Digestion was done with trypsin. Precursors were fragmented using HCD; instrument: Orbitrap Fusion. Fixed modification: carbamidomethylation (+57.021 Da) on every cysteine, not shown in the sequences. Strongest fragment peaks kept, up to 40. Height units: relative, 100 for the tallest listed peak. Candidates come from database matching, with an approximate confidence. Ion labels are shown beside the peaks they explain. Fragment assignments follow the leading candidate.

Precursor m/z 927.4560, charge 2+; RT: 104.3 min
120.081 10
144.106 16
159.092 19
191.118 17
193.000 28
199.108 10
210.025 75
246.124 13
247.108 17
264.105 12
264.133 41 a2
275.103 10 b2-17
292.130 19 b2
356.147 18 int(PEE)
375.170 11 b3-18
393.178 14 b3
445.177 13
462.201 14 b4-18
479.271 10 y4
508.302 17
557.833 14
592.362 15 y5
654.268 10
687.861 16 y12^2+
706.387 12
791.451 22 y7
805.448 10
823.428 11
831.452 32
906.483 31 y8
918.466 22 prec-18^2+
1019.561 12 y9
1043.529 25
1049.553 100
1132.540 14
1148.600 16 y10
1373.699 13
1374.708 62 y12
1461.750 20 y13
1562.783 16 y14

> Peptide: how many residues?
A total of 16 residues.

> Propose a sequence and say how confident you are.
{"QYTSPEEIDAQLQAEK[Label:2H(4)]": "near certain, 99%"}